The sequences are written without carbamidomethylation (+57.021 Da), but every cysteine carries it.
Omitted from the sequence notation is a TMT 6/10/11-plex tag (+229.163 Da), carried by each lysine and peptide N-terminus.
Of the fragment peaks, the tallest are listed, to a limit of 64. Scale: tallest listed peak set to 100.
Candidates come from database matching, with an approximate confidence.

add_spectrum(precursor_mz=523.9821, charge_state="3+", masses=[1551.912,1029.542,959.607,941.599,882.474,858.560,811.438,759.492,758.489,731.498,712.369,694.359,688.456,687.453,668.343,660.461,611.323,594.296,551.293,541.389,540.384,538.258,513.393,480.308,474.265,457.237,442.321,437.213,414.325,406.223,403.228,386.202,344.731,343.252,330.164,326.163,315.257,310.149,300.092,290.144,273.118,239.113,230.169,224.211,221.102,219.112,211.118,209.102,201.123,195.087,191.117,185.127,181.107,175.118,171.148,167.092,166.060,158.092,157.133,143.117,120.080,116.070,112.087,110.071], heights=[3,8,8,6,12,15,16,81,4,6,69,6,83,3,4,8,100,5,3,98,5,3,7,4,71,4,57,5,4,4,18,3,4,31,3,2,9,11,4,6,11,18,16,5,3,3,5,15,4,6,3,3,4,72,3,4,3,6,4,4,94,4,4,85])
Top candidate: IVVFAVTHALDR 99%
Modified residues: only the fixed ones
Elemental formula: C70[13C]4H121N18[15N]O18
Theoretical neutral mass: 1568.9242 Da
Share of listed intensity explained: 94%
Bonds covered: 11 of 11
Protein: Programmed cell death protein 4 (NEMVEDRAFT_v1g233387, A7SMV1)
Residues: 177-188
Organism: Nematostella vectensis
Measured neutral mass: 1568.924 Da
Order not shown by the fragments: none
Assignments:
y1: 175.118
y2: 290.144
y3: 403.228
y4: 474.265
y5: 611.323
y6: 712.369
y7: 811.438
y7 2+: 406.223
y8: 882.474
y9: 1029.542
b1: 343.252
b2: 442.321
b3: 541.389
b4: 688.456
b5: 759.492
b6: 858.560
b7: 959.607
y1-NH3: 158.092
y2-NH3: 273.118
y3-NH3: 386.202
y4-NH3: 457.237
y5-NH3: 594.296
y6-H2O: 694.359
b7-H2O: 941.599
a1: 315.257
a2: 414.325
a3: 513.393
a4: 660.461
a5: 731.498
internal AL-CO: 157.133
internal HA-CO: 181.107
internal AL: 185.127
internal FA-CO: 191.117
internal VT: 201.123
internal HA: 209.102
internal TH-CO: 211.118
internal FA: 219.112
internal TH-H2O: 221.102
internal TH: 239.113
internal THA: 310.149
internal HALD: 437.213
imm H: 110.071
imm R-NH3: 112.087
imm F: 120.080
intact tag: 230.169

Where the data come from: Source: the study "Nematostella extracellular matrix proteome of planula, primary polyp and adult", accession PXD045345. Species of origin: Nematostella vectensis. Recorded for this sample: material: decellularized mesoglea (extracellular matrix). The peptides come from proteins digested with trypsin. The data come from Q Exactive.